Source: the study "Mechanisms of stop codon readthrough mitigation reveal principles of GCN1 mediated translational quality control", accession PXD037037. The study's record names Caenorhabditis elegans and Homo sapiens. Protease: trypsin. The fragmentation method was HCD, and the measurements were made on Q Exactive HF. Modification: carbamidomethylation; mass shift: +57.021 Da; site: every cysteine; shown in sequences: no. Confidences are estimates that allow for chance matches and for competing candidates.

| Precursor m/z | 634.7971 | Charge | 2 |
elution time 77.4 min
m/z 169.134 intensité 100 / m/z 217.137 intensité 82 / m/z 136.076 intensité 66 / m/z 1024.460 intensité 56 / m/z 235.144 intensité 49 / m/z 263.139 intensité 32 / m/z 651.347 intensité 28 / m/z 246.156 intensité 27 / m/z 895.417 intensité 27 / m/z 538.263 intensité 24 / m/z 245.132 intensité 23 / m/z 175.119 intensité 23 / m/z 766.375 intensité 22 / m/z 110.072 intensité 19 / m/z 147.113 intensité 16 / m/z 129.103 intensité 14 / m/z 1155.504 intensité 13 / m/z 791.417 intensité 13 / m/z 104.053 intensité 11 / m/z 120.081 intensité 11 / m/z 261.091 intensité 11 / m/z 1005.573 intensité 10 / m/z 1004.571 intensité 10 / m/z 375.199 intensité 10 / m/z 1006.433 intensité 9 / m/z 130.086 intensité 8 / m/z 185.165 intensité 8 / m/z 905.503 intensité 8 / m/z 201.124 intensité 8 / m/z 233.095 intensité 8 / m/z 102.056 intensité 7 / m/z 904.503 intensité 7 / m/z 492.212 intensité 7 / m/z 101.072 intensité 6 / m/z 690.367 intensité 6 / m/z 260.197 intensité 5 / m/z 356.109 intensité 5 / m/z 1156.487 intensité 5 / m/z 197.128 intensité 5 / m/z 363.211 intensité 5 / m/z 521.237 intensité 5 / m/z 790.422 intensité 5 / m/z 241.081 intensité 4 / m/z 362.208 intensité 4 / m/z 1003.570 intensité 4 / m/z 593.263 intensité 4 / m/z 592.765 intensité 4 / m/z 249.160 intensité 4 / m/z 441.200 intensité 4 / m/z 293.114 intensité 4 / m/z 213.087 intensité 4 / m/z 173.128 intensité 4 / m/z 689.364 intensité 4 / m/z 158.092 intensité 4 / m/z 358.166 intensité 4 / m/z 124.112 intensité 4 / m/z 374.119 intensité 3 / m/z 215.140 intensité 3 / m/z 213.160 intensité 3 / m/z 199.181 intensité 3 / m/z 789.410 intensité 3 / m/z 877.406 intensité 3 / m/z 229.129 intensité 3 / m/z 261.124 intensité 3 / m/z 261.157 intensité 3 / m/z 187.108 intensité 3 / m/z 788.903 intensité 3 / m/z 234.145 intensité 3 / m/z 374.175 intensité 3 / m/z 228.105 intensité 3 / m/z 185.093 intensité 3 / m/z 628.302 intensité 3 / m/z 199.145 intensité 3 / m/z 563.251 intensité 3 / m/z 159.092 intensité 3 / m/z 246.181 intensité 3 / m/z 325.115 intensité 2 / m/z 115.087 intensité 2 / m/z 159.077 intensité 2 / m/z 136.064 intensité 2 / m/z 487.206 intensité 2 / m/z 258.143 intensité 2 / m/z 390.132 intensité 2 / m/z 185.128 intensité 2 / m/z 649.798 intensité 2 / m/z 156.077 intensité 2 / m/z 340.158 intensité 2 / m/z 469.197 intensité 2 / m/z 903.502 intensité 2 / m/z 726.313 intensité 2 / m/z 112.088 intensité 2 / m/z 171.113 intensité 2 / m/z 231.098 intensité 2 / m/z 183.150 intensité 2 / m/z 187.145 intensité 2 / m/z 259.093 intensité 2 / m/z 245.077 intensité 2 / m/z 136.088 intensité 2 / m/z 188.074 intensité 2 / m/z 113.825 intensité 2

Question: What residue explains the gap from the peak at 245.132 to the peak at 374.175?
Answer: Between the peaks lies a gap of 129.043, matching glutamate (E), for which the residue mass is 129.043.

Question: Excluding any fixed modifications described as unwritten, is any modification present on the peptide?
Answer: No modifications to list.

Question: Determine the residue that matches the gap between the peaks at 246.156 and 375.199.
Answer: Here the gap is 129.043, a match for glutamate (E) with its residue mass of 129.043.

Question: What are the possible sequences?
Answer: LMEEDIYEAR
Posterior probability: 99%

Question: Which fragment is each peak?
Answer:
- 102.06: immonium E
- 104.05: immonium M
- 112.09: immonium R-NH3
- 136.08: immonium Y
- 158.09: y1-NH3
- 175.12: y1
- 217.14: a2
- 229.13: y2-NH3
- 231.10: EE-CO internal
- 233.10: ME-CO internal
- 241.08: EE-H2O internal
- 245.08: ED internal
- 245.13: b2
- 246.16: y2
- 259.09: EE internal
- 261.09: ME internal
- 293.11: YE internal
- 356.11: EED-H2O internal
- 374.12: EED internal
- 374.18: b3
- 375.20: y3
- 390.13: MEE internal
- 487.21: EEDI internal
- 521.24: y4-NH3
- 538.26: y4
- 651.35: y5
- 766.38: y6
- 877.41: y7-H2O
- 895.42: y7
- 1024.46: y8
- 1155.50: y9

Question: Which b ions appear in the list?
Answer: b2 and b3.